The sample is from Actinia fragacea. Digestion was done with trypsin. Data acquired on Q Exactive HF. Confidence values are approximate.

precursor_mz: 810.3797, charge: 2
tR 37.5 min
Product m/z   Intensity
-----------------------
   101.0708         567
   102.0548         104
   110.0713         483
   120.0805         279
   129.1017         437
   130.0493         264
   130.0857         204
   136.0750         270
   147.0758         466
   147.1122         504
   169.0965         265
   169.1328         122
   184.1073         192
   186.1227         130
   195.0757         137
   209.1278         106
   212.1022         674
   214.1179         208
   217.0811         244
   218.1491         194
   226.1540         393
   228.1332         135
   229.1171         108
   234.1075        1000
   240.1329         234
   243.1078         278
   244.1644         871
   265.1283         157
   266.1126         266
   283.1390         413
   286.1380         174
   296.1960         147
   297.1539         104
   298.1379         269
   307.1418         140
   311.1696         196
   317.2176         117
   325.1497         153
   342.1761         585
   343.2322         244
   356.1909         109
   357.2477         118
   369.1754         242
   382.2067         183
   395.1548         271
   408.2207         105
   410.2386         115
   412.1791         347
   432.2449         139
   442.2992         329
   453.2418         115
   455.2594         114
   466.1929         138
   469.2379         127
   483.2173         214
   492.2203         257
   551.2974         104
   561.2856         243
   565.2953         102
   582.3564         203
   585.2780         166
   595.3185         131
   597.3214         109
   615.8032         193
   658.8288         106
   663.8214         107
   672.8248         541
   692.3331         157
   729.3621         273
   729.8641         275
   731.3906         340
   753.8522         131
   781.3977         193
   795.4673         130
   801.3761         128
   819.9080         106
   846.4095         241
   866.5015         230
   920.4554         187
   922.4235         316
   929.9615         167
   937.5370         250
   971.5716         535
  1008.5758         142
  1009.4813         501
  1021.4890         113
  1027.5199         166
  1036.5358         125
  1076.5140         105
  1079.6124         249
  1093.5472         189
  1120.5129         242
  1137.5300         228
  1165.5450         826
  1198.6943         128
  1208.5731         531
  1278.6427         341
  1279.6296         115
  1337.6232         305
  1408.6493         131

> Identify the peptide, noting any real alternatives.
#1 NPAEAQYDGIEDVAK (secure, 99%)

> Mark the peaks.
y1	147.1122
y2	218.1491
y3	317.2176
y4	432.2449
y5	561.2856
y7	731.3906
y8	846.4095
y9	1009.4813
y10	1137.5300
y11	1208.5731
y12	1337.6232
y13	1408.6493
b2	212.1022
b3	283.1390
b4	412.1791
b5	483.2173
y1-H2O	129.1017
y1-NH3	130.0857
y10-NH3	1120.5129
b2-NH3	195.0757
b3-H2O	265.1283
b3-NH3	266.1126
b4-NH3	395.1548
b5-NH3	466.1929
a2	184.1073
precursor-H2O 2+	801.3761
int DGI	286.1380
int PAE	298.1379
int PAEA	369.1754
Imm-Q	101.0708
Imm-E	102.0548
Imm-Y	136.0750